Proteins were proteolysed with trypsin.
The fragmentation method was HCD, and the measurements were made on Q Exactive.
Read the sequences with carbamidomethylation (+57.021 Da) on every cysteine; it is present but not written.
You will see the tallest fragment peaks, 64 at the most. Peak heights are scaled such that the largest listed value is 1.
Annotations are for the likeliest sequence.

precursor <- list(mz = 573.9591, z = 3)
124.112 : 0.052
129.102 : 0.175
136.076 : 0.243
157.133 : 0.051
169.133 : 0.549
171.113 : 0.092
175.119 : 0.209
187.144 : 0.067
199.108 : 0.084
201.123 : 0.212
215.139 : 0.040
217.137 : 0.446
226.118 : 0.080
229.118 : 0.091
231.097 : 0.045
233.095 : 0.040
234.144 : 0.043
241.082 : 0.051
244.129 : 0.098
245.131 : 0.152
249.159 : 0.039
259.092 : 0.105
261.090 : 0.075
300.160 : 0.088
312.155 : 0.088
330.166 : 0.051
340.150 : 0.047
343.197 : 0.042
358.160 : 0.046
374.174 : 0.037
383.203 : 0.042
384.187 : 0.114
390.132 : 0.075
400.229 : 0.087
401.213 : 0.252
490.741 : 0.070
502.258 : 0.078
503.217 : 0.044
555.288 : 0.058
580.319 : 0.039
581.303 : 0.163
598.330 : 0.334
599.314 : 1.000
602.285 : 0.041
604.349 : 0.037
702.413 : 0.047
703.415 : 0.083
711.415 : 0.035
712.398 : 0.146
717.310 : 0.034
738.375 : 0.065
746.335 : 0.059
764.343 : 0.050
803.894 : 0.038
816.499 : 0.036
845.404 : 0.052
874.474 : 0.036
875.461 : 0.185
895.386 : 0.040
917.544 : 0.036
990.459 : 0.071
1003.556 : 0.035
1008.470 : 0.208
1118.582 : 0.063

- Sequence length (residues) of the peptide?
  Number of residues: 14.

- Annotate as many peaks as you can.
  {"175.119": "y1", "401.213": "y3", "502.258": "y4", "599.314": "y5", "300.160": "y5++", "712.398": "y6", "875.461": "y7", "1003.556": "y8", "1118.582": "y9", "738.375": "y12++", "803.894": "y13++", "245.131": "b2", "374.174": "b3", "503.217": "b4", "602.285": "b5", "717.310": "b6", "845.404": "b7", "1008.470": "b8", "383.203": "y3-H2O", "384.187": "y3-NH3", "581.303": "y5-H2O", "990.459": "b8-H2O", "217.137": "a2", "171.113": "PT-CO internal", "199.108": "PT internal", "201.123": "EV-CO internal", "229.118": "EV internal", "231.097": "EE-CO internal", "233.095": "ME-CO internal", "241.082": "EE-H2O internal", "244.129": "DK internal", "259.092": "EE internal", "261.090": "ME internal", "340.150": "EEV-H2O internal", "343.197": "VDK internal", "358.160": "EEV internal", "390.132": "MEE internal", "136.076": "Imm-Y"}

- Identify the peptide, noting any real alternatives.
  1. LMEEVDKYIPTPQ(+0.98)R, 95%